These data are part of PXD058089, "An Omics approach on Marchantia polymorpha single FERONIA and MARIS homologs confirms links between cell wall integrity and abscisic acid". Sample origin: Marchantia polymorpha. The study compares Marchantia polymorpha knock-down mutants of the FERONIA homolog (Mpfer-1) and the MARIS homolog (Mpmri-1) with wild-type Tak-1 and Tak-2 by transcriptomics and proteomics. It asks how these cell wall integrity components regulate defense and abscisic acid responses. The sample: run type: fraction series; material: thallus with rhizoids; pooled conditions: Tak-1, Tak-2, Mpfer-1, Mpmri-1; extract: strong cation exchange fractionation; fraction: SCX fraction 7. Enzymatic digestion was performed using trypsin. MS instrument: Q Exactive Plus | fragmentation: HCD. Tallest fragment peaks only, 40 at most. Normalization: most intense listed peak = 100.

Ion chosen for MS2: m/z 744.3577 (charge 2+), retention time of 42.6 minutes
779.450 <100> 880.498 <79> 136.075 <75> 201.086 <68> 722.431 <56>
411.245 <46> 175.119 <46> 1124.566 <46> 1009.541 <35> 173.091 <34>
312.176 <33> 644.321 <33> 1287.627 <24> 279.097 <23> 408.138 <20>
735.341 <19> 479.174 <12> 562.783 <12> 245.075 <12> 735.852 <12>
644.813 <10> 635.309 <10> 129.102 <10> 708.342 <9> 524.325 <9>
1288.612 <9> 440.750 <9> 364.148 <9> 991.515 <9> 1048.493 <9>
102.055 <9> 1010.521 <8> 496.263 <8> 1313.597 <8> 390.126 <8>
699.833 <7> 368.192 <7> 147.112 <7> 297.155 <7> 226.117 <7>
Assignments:
ion	m/z
y1	175.119
y2	312.176
y3	411.245
y4	524.325
y6	722.431
y7	779.450
y8	880.498
y8++	440.750
y9	1009.541
y10	1124.566
y10++	562.783
y11	1287.627
y11++	644.321
b2	201.086
b3	364.148
b4	479.174
b12	1313.597
y9-H2O++	496.263
y11-H2O++	635.309
y12-H2O++	699.833
a2	173.091
prec-NH3++	735.852
DE internal	245.075
YD internal	279.097
EYD-H2O internal	390.126
EYD internal	408.138
imm. E	102.055
imm. Y	136.075
Match: AEYDETGPTIVHR (99%)
Modifications: none
Chemical formula: C64H98N18O23
Calculated monoisotopic mass: 1486.7052 Da
Cleavages seen: 10 of 12
Protein: Actin-related protein 7 (Mp_5g20820, A0AAF6BKI7)
Taxon: Marchantia polymorpha
Observed mass: 1486.701 Da